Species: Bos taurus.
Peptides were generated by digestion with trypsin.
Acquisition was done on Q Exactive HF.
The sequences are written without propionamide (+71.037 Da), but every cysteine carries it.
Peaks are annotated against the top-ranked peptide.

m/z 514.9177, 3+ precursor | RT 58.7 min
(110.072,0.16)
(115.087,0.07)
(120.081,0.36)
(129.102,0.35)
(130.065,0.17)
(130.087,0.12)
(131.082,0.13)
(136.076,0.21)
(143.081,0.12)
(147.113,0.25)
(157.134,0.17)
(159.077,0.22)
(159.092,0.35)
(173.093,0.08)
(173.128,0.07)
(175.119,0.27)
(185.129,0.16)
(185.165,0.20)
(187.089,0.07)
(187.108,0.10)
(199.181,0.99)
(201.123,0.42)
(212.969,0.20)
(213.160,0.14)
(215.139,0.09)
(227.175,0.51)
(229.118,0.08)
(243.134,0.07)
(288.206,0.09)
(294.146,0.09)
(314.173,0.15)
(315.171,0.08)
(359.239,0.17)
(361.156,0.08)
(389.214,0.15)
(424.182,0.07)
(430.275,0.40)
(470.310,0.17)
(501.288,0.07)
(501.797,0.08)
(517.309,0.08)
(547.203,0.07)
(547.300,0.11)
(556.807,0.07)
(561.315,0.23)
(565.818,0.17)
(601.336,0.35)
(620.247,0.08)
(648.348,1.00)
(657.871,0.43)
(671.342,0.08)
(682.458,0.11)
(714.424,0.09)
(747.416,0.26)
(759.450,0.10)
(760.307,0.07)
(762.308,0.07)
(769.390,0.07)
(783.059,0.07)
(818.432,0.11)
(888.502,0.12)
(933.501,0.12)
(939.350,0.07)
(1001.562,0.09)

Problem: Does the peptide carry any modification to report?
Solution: No, none.

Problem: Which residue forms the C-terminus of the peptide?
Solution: It is arginine (R).

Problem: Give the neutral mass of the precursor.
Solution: 1541.731 Da. Working: subtract the proton mass 1.00728 from the m/z, then multiply by 3.

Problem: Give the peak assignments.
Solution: 175.119: y1 +R | 288.206: y2 +I | 359.239: y3 +A | 430.275: y4 +A | 561.315: y5 +M | 648.348: y6 +S | 747.416: y7 +V | 933.501: y8 +W | 159.077: b2 +AS | 131.082: a2 | 361.156: SMAA internal | 136.076: Imm-Y | 159.092: Imm-W

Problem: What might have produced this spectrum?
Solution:
- ASSSGGYWVSMAAIR, 99%